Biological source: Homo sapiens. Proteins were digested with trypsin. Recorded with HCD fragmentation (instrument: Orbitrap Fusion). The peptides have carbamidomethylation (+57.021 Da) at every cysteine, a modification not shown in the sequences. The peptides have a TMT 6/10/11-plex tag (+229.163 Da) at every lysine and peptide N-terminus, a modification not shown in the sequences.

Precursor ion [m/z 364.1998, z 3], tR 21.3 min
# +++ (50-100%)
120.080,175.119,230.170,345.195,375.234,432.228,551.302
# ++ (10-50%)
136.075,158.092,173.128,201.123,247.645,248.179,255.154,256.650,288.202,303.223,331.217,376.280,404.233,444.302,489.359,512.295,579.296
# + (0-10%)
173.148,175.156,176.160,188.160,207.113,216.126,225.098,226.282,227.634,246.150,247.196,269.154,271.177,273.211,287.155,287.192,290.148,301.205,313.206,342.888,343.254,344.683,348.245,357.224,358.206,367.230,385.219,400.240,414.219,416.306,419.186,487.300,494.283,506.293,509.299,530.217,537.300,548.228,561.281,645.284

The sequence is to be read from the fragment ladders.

The precursor at m/z 364.1998, charge 3+, has a neutral mass of 1089.578 Da.

The y ions, taken from the C-terminus, build up from water plus a proton (19.018):
y1 175.119: +156.101 = R
y2 288.202: +113.083 = L/I
y3 375.234: +87.032 = S
y4 512.295: +137.061 = H
Last y ion to MH+: 578.29 = perhaps W + Y, after taking off the terminal +229.16 (order unknown)

b ladder as read from the N-terminus, with a proton (1.007) as the base:
b1 345.195: +344.188 = D with the terminal +229.16
b2 432.228: +87.033 = S
b3 579.296: +147.068 = F

Record: peptide DSFHSLR, matched; mass 1089.577 Da, calculated. These steps cannot tell L from I.

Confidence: confident, 99%
Peaks accounted for: 175.119 is y1; 288.202 is y2; 375.234 is y3; 512.295 is y4; 256.650 is y4(2+); 345.195 is b1; 432.228 is b2; 579.296 is b3; 158.092 is y1-NH3; 271.177 is y2-NH3; 357.224 is y3-H2O; 358.206 is y3-NH3; 494.283 is y4-H2O; 247.645 is y4-H2O(2+); 414.219 is b2-H2O; 561.281 is b3-H2O; 404.233 is a2; 551.302 is a3; 173.128 is int(SL-CO); 201.123 is int(SL); 225.098 is int(HS); 120.080 is Imm-F; 230.170 is cleaved tag